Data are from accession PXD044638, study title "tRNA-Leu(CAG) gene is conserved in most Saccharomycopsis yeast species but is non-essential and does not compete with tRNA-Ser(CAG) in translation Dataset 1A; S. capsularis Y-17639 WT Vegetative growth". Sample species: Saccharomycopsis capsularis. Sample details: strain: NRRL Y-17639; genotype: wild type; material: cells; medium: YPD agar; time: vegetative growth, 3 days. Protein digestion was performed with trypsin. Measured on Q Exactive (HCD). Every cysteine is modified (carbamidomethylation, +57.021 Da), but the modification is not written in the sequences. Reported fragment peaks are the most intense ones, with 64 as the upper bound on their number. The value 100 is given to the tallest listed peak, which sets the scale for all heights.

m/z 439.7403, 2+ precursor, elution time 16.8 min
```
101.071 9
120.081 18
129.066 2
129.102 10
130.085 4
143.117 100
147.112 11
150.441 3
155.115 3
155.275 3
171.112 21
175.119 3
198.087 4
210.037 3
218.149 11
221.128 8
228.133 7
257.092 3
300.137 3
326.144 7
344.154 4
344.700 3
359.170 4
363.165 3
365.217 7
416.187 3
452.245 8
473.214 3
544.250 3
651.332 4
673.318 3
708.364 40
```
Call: AVGAQSFAK (confidence 0.99)
Mods: none | Elemental formula: C39H63N11O12 | Calculated mass: 877.4658 Da | Mass error: +0.3 ppm | Cleavages seen: 6 of 8 | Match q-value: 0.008 | Protein match: Kap123 protein (DASC09_009130, A0AAV5QFI1) | Protein positions: 565-573 | Observed mass: 877.466 Da | Residues the ladder does not order: A1-V2, A4-Q5
What each peak is:
  101.071 imm(Q)
  120.081 imm(F)
  129.066 internal GA
  129.102 y1-H2O
  130.085 y1-NH3
  143.117 a2
  147.112 y1
  171.112 b2
  218.149 y2
  228.133 b3
  344.154 internal GAQS
  363.165 internal QSF
  365.217 y3
  452.245 y4
  708.364 y7